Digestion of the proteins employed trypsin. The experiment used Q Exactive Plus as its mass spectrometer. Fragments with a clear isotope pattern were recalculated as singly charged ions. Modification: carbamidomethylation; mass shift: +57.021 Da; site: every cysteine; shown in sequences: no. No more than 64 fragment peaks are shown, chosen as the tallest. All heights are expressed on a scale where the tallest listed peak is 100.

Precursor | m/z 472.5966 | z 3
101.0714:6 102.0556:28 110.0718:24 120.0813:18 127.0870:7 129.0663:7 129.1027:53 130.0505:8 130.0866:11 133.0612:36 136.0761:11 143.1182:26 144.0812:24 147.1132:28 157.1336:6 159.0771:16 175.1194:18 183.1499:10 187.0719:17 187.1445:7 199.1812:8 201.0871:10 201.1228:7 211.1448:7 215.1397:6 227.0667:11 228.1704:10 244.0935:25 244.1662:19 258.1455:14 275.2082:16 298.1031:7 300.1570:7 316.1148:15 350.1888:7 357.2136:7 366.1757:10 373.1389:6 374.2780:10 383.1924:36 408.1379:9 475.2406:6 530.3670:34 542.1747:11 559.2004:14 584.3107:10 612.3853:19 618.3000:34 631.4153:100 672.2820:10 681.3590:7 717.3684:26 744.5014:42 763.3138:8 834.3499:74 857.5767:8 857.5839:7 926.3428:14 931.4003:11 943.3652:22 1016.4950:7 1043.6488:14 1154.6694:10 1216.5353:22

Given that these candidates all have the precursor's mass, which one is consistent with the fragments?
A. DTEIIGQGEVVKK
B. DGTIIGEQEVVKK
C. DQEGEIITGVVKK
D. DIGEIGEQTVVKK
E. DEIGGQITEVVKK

Select C (DQEGEIITGVVKK). b and y ion matches: 3 for A, 3 for B, 12 for C, 3 for D and 3 for E.

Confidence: near certain, 99%
Annotation:
147.1132 → y1
275.2082 → y2
374.2780 → y3
530.3670 → y5
631.4153 → y6
744.5014 → y7
857.5839 → y8
1043.6488 → y10
244.0935 → b2
373.1389 → b3
559.2004 → b5
672.2820 → b6
129.1027 → y1-H2O
130.0866 → y1-NH3
227.0667 → b2-NH3
542.1747 → b5-NH3
258.1455 → internal-TGV
298.1031 → internal-EGE-H2O
300.1570 → internal-GEI
316.1148 → internal-EGE
357.2136 → internal-TGVV
101.0714 → imm Q
102.0556 → imm E